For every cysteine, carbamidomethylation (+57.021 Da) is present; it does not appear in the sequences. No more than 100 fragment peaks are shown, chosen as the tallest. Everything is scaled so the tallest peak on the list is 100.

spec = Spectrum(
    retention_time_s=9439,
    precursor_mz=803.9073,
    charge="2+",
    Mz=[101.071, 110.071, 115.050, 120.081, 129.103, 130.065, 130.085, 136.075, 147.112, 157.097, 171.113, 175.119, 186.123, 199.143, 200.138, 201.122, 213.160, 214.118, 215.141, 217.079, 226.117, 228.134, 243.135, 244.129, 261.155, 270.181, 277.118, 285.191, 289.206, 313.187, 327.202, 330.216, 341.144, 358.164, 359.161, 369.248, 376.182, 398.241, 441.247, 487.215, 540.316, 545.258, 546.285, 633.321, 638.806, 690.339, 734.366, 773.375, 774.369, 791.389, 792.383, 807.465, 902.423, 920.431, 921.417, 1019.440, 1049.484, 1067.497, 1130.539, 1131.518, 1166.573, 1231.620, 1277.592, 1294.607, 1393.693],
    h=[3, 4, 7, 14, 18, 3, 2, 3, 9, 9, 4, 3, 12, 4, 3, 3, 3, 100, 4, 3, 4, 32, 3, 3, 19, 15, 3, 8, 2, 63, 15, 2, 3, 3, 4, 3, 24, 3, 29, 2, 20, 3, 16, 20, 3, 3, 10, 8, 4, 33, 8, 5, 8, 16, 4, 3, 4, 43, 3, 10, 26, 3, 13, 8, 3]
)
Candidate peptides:
  [Carbamyl]-AVVQVFEGTSGIDNK (90%)
PTMs: carbamylation on the N-terminus
Molecular formula: C69H111N19O25
Calculated mass: 1605.7999 Da
Mass error: +0.1 ppm
Explained intensity: 83%
Bonds covered: 13 of 14
Order not fixed by the main ion series: G11-I12
Ions assigned:
mz,ion
101.07,immonium Q
115.05,b1
120.08,immonium F
129.10,y1-H2O
130.09,y1-NH3
147.11,y1
171.11,internal-GI
186.12,a2
199.14,internal-VV
200.14,internal-VQ-CO
214.12,b2
228.13,internal-VQ
244.13,y2-NH3
261.16,y2
277.12,internal-FE
285.19,a3
313.19,b3
327.20,internal-VVQ
376.18,y3
441.25,b4
540.32,b5
546.29,y5
633.32,y6
638.81,y12-H2O 2+
734.37,y7
773.38,y8-H2O
774.37,y8-NH3
791.39,y8
902.42,y9-H2O
920.43,y9
1049.48,y10-H2O
1067.50,y10
1166.57,y11
1231.62,b12
1277.59,y12-NH3
1393.69,y13

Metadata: enzyme=trypsin. Note that the instrument was Q Exactive.